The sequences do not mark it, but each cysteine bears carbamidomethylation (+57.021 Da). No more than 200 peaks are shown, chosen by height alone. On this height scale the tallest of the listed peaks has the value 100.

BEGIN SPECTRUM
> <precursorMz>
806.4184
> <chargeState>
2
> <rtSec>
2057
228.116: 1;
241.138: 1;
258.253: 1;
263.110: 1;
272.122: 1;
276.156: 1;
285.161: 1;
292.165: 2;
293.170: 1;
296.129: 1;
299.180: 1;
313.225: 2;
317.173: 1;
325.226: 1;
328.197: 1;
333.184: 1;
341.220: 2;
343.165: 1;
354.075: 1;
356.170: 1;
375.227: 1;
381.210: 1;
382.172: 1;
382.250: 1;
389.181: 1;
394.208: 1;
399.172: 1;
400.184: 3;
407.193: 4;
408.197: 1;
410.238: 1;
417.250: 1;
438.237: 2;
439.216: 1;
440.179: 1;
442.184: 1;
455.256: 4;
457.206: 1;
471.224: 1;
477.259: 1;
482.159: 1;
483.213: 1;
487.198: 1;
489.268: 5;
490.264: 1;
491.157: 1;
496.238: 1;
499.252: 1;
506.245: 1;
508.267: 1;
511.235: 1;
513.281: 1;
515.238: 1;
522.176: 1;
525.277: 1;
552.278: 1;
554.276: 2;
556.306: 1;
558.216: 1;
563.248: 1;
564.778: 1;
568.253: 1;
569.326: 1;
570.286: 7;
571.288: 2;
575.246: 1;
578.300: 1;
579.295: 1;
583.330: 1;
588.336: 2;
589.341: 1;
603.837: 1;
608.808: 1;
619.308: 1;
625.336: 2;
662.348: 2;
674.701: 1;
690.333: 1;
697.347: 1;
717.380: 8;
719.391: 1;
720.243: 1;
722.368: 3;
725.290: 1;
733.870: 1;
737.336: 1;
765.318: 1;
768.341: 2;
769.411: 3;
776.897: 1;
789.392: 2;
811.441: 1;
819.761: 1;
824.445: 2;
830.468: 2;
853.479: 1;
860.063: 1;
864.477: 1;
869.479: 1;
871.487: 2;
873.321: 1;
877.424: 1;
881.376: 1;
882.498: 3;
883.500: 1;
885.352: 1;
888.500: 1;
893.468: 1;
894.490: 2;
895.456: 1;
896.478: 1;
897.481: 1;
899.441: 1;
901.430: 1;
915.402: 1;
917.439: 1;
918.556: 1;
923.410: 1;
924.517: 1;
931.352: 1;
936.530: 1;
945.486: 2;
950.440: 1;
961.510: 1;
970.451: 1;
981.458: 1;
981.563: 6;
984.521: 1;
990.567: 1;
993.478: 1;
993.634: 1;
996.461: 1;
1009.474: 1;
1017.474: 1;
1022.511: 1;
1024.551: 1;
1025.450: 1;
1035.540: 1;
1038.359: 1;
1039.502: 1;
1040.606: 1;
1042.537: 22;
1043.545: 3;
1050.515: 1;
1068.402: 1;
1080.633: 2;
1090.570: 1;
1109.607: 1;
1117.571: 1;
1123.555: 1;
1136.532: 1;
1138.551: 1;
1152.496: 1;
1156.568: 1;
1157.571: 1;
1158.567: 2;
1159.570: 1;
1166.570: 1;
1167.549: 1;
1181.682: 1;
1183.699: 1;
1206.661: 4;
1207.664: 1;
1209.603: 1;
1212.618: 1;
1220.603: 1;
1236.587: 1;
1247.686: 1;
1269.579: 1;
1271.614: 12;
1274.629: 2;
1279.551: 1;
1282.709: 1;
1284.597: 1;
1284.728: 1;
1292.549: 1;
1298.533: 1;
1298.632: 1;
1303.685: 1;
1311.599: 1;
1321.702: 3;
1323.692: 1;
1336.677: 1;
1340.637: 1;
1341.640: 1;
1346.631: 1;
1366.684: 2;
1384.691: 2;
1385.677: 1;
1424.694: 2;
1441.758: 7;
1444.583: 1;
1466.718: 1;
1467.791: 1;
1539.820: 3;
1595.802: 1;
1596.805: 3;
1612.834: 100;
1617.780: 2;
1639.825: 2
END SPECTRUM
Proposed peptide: AVGINDPDIEVNVEK
Confidence: very strong, 99%
Molecular formula: C69H114N18O26; Calculated monoisotopic mass: 1610.8152 Da; Error: +4.4 ppm; Share of listed intensity explained: 26%; Protein: Chemotaxis protein MotB (SAMN05444388_11065, A0A1M5SNU0); Position in protein: 124-138; Measured neutral mass: 1610.822 Da; Termini: one end was not made by the enzyme; Order not fixed by the main ion series: A1-G3, E14-K15
Ion assignments:
- 276.156: y2
- 375.227: y3
- 489.268: y4
- 588.336: y5
- 717.380: y6
- 830.468: y7
- 945.486: y8
- 1042.537: y9
- 1157.571: y10
- 579.295: y10^2
- 1271.614: y11
- 1384.691: y12
- 341.220: b4
- 455.256: b5
- 570.286: b6
- 895.456: b9
- 1123.555: b11
- 1336.677: b13
- 1024.551: y9-H2O
- 1366.684: y12-H2O
- 1424.694: y13-NH3
- 438.237: b5-NH3
- 552.278: b6-H2O
- 1220.603: b12-NH3
- 313.225: a4
- 400.184: int(GIND)
- 571.288: b6 13C
- 589.341: y5 13C
- 1043.545: y9 13C

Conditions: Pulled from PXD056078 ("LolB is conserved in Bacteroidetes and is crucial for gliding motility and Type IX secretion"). The sample under study is from Flavobacterium johnsoniae. Peptides were produced with trypsin as the protease. Acquired on timsTOF Pro.